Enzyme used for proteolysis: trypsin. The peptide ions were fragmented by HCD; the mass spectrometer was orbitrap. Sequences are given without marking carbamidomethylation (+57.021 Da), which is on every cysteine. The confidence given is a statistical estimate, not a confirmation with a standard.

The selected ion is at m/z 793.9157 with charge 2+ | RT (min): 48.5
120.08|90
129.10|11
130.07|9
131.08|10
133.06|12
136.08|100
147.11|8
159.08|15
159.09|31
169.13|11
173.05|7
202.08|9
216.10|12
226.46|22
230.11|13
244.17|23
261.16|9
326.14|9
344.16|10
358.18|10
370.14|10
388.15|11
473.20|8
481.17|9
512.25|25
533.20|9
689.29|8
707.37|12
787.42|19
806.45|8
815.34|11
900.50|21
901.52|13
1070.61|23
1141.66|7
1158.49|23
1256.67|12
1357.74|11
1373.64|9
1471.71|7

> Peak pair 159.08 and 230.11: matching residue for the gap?
A gap of 71.03 fits alanine (A), residue mass 71.04.

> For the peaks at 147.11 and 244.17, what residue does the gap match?
It works out to 97.06, which fits proline (P) (residue mass 97.05).

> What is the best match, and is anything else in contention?
SAATDAGLISLLDDPK, probability 99%

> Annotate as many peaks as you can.
244.17: y2
1070.61: y10
900.50: y8
787.42: y7
159.08: b2
230.11: b3
1256.67: y12
129.10: y1-H2O
131.08: a2
147.11: y1